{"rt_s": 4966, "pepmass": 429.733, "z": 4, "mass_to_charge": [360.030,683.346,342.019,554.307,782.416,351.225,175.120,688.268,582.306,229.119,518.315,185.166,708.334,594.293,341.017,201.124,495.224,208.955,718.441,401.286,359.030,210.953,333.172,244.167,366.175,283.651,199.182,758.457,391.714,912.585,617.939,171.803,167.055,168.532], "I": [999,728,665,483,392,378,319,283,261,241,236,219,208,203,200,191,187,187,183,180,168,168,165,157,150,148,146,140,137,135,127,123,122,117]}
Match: VEHEVNLLVEEIHR [0.99]
PTMs: none | Elemental formula: C75H122N22O24 | Share of listed intensity explained: 39% | Backbone bonds with an ion: 9 of 13 | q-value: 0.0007 | Protein match: Costars family protein ABRACL (Abracl, Q4KML4) | Termini: one end was not made by the enzyme | Stretches of unproven order: V1-E2, E11-H13
Assigned peaks:
683.346  y5+
554.307  y4+
782.416  y6+
175.120  y1+
229.119  b2+
708.334  b6+
594.293  b5+
201.124  a2+
495.224  b4+
333.172  y5-H2O++
366.175  b3+
391.714  y6++

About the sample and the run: The sample was taken from Mus musculus. The proteins had been digested by trypsin. Fragmentation: HCD; instrument: Orbitrap Exploris 480.